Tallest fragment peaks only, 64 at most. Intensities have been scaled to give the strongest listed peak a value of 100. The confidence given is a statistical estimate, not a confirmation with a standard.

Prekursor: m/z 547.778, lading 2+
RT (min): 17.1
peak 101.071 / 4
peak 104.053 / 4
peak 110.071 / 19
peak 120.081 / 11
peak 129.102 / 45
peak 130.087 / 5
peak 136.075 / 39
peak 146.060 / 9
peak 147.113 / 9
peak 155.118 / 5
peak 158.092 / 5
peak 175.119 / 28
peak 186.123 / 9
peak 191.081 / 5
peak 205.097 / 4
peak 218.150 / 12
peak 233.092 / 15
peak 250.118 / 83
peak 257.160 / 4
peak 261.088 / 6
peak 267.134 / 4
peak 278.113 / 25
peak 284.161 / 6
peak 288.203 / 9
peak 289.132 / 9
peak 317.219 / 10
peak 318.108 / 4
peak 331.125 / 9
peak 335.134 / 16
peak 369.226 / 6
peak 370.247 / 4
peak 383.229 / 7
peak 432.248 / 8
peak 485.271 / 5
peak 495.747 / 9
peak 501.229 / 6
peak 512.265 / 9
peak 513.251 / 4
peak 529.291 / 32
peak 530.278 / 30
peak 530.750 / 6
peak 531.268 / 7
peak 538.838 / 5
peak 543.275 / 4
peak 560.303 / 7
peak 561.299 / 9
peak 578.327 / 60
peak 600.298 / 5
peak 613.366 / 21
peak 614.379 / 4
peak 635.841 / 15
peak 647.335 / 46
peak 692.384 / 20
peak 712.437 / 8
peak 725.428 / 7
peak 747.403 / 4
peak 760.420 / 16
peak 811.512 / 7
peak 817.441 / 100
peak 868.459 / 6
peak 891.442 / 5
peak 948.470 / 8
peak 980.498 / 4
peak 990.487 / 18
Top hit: NYGLSQDVAK
Assignment confidence: very high
Modified residues: none | Formula: C47H75N13O17 | Theoretical neutral mass: 1093.5404 Da | Bond coverage: 9 of 9 | Protein's organism: Akkermansia muciniphila | Order taken from the database: none
Fragment ions: 101.071 (immonium Q) | 129.102 (y1-H2O) | 130.087 (y1-NH3) | 136.075 (immonium Y) | 147.113 (y1) | 218.150 (y2) | 250.118 (a2) | 261.088 (b2-NH3) | 278.113 (b2) | 317.219 (y3) | 318.108 (b3-NH3) | 331.125 (int(SQD)) | 335.134 (b3) | 432.248 (y4) | 543.275 (y5-NH3) | 560.303 (y5) | 647.335 (y6) | 760.420 (y7) | 817.441 (y8) | 980.498 (y9)

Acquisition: The biological source of the sample is Akkermansia muciniphila ATCC BAA-835. Sample details: strain: MucT (ATCC BAA-835); material: cells; medium: basal medium; treatment: vehicle control; time: 21 h. Digestion protease: trypsin. Setup: Orbitrap Exploris 480, HCD.